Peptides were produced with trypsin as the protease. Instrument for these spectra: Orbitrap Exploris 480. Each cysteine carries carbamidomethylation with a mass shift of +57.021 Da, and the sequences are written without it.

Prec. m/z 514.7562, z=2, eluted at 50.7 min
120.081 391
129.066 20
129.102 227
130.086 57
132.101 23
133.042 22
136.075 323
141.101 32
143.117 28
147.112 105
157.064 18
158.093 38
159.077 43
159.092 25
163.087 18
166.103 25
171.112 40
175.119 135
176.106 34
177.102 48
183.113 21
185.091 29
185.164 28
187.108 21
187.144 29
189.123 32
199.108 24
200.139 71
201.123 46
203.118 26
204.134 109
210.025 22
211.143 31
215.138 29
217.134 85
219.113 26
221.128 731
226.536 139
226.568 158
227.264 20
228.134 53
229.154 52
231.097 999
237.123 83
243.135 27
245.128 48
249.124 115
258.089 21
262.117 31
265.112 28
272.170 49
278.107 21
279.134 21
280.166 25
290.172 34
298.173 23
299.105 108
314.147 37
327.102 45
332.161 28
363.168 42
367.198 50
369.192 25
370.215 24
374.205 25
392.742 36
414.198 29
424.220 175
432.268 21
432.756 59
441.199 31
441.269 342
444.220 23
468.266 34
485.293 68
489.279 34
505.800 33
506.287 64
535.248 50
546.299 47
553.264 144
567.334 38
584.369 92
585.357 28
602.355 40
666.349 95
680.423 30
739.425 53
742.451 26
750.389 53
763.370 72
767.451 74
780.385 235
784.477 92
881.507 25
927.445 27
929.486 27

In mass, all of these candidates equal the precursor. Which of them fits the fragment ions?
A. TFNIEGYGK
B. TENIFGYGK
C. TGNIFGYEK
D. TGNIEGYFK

A. Counting the matched b and y ions gives 10 for A, 6 for B, 3 for C and 3 for D.

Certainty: very strong, 99%
Marked peaks: 147.11 (y1), 204.13 (y2), 367.20 (y3), 424.22 (y4), 553.26 (y5), 666.35 (y6), 780.39 (y7), 927.45 (y8), 249.12 (b2), 363.17 (b3), 129.10 (y1-H2O), 130.09 (y1-NH3), 187.11 (y2-NH3), 535.25 (y5-H2O), 763.37 (y7-NH3), 221.13 (a2), 414.20 (int NIEG), 120.08 (F immonium), 136.08 (Y immonium)